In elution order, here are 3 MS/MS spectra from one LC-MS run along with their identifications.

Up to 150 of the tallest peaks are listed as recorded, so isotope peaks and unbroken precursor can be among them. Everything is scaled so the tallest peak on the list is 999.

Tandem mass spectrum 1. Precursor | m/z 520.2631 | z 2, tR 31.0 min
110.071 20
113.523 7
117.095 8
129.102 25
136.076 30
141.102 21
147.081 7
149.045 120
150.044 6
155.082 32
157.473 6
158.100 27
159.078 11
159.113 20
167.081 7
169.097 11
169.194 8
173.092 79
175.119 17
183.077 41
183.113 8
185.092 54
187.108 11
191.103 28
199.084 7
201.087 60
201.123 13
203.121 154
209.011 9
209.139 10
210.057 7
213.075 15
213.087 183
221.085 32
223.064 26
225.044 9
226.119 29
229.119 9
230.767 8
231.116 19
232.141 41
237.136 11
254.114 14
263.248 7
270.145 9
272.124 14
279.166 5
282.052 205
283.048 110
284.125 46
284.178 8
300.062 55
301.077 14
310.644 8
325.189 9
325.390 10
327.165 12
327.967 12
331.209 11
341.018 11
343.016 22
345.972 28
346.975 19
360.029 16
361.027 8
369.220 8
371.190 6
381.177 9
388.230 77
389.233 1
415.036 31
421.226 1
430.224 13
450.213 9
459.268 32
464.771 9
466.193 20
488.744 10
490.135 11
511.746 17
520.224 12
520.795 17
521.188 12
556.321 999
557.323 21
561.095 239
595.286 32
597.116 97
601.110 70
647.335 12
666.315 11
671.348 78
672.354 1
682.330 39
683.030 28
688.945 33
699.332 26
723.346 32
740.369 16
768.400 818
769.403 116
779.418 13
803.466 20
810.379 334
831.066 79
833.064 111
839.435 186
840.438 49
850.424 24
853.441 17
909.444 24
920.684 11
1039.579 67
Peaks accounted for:
AP-CO internal	141.10
AP internal	169.10
a2	173.09
y1	175.12
b2-H2O	183.08
PD-CO internal	185.09
b2	201.09
PD internal	213.09
PAG internal	226.12
y2	232.14
b3-H2O	254.11
b3	272.12
APD internal	284.13
PAGV internal	325.19
y3	331.21
APDP internal	381.18
y4	388.23
y4 isotope	389.23
y5	459.27
b5-H2O	466.19
precursor-NH3++	511.75
y6	556.32
y6 isotope	557.32
y7	671.35
y7 isotope	672.35
y8	768.40
y8 isotope	769.40
y9	839.44
y9 isotope	840.44
Shortlist:
#1 EAAPDPAGVGR (high)
Precursor error: +2.1 ppm
Explained intensity: 53%
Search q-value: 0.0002
Protein: SH2B adapter protein 1 (SH2B1, Q9NRF2)
Species: Homo sapiens

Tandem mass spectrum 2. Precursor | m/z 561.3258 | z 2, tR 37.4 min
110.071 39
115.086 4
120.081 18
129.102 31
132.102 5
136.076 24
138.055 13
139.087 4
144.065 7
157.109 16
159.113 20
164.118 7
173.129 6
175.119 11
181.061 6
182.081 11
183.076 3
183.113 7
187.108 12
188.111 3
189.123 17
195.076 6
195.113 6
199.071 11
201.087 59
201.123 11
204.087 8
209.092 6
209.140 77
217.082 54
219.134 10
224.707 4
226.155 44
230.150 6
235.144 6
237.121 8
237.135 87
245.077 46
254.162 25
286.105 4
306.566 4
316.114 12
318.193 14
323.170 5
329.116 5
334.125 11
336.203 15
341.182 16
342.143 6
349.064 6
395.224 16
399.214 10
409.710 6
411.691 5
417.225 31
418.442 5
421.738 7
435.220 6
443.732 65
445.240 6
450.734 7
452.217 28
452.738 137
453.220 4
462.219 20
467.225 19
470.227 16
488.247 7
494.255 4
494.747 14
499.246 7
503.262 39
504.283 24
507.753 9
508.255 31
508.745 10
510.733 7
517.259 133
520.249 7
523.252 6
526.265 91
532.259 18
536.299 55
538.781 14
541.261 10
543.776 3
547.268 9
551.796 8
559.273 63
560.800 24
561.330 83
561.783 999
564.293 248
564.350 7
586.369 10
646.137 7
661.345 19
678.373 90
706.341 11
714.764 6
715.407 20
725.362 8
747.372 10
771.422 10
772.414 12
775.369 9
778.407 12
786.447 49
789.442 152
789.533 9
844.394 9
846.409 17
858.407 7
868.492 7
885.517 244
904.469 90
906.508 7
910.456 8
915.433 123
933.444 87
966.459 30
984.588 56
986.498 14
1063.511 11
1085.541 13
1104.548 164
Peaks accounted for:
immonium H	110.07
y1-H2O	157.11
y1	175.12
a2	209.14
b2	237.14
b3-H2O	318.19
b3	336.20
y5	586.37
y6	715.41
y7	786.45
y8-NH3	868.49
y8	885.52
y9	984.59
Shortlist:
#1 HVVAEAVIQR (high)
Precursor error: +1.6 ppm
Explained intensity: 14%
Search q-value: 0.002
Protein: Prolyl 4-hydroxylase subunit alpha-3 (P4HA3, Q7Z4N8)
Species: Homo sapiens
Another precursor seems to contribute: RPYFPKDEA, 2+, precursor 561.78. Ions: b2 254.16, y3 334.13, b3 417.23, y4 462.22, y5 559.27, b4 564.29, b5 661.35, y6 706.34, b6 789.44, b7 904.47, y8 966.46

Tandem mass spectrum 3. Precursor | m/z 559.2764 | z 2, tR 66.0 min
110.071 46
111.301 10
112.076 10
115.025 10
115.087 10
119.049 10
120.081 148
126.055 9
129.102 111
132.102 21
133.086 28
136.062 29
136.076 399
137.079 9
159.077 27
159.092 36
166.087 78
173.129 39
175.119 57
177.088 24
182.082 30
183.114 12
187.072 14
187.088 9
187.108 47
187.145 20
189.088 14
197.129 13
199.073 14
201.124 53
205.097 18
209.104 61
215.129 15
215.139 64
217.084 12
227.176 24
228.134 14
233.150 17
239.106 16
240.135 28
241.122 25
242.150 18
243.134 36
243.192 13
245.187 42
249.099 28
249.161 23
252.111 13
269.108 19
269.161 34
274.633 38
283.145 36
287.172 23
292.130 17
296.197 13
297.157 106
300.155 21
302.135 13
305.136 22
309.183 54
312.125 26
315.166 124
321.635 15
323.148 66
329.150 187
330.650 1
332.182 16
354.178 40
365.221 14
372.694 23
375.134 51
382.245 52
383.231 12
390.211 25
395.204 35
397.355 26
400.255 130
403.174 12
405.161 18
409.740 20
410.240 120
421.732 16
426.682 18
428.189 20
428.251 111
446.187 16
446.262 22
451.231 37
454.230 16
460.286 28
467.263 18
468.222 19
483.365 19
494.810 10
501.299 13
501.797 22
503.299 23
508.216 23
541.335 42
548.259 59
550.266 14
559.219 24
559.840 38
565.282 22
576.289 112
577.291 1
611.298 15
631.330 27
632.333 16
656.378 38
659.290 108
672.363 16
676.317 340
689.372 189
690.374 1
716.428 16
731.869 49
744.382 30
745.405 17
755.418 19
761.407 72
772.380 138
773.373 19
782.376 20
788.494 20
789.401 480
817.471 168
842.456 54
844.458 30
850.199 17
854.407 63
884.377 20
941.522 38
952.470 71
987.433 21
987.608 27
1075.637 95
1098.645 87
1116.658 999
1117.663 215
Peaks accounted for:
immonium H	110.07
immonium F	120.08
immonium Y	136.08
immonium Y isotope	137.08
y1	166.09
b2	209.10
b5++	274.63
b3-H2O	305.14
b3	323.15
y2	329.15
PQQ internal	354.18
b7++	395.20
b4-NH3	403.17
PQQI internal	467.26
b8-NH3++	468.22
b5	548.26
precursor-H2O++	550.27
b6-NH3	659.29
b6	676.32
a7	761.41
b7-NH3	772.38
b7	789.40
b8	952.47
Shortlist:
#1 AHNPQQIYF (high)
Precursor error: +2.7 ppm
Explained intensity: 33%
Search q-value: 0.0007
Protein: Cytosolic carboxypeptidase 1 (AGTPBP1, Q9UPW5)
Species: Homo sapiens

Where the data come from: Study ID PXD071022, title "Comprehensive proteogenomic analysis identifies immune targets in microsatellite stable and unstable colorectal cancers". The sample was obtained from Homo sapiens. HLA class I immunopeptidomics of primary colorectal tumours was combined with matched RNA-seq. The aim was to find tumour-associated and aberrantly expressed tumour-specific antigens, and to test whether microsatellite-stable tumours are antigen poor compared with microsatellite-unstable ones. Each tumour gave one immunoprecipitation, injected twice. Sample conditions: material: primary tumor tissue (colon); clinical group: colorectal adenocarcinoma; extract: HLA class I peptides (W6/32 immunoprecipitation). No enzymatic digestion preceded the measurement of these peptides. The measurements were made on Orbitrap Ascend.